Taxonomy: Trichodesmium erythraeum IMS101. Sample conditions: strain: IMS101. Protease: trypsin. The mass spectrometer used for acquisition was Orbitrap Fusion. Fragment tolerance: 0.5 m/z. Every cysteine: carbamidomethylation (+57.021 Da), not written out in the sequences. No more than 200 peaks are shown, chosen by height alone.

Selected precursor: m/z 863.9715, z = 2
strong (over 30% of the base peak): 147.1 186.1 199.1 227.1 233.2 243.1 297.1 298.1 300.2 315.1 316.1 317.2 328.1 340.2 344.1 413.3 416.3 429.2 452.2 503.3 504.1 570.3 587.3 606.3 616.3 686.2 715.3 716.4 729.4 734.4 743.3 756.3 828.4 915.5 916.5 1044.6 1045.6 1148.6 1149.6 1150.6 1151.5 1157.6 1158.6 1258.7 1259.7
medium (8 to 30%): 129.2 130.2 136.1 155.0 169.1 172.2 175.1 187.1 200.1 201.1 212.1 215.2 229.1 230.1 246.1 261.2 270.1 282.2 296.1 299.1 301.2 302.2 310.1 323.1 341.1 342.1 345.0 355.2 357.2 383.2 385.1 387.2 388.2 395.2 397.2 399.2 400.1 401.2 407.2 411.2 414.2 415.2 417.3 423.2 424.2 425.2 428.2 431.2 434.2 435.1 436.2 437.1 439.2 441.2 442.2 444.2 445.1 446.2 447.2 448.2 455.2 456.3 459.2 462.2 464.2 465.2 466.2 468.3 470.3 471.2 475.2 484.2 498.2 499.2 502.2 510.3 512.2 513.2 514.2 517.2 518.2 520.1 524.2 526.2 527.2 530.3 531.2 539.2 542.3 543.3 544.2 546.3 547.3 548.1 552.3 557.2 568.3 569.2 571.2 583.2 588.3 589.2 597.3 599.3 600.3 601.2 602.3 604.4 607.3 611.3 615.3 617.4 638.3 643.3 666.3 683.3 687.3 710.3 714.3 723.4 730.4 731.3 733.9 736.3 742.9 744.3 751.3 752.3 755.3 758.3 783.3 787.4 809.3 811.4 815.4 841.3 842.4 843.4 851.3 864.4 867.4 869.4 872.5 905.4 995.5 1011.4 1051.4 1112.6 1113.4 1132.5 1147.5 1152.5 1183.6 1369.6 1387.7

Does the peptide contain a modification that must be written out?
No, none.

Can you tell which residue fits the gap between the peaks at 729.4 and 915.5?
The gap is 186.1, which matches tryptophan (W), residue mass 186.1.

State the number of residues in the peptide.
Residues: 16.

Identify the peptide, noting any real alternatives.
1. GANPETLEWLLSVAVK (99%)

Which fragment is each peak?
147.1 [y1] | 215.2 [a3] | 229.1 [y2-NH3] | 243.1 [b3] | 246.1 [y2] | 317.2 [y3] | 323.1 [b4-NH3] | 340.2 [b4] | 416.3 [y4] | 417.3 [y4+i] | 441.2 [a5] | 452.2 [b5-NH3] | 503.3 [y5] | 542.3 [a6] | 552.3 [b6-H2O] | 570.3 [b6] | 616.3 [y6] | 617.4 [y6+i] | 666.3 [b7-NH3] | 683.3 [b7] | 729.4 [y7] | 730.4 [y7+i] | 915.5 [y8] | 916.5 [y8+i] | 1044.6 [y9] | 1045.6 [y9+i] | 1157.6 [y10] | 1158.6 [y10+i] | 1258.7 [y11] | 1259.7 [y11+i] | 1387.7 [y12]

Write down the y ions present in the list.
y1, y2, y3, y4, y5, y6, y7, y8, y9, y10, y11 and y12.

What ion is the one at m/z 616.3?
The peak at m/z 616.3 comes from y6, that is, the last 6 residues (LSVAVK), charge 1+.

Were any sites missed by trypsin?
Zero.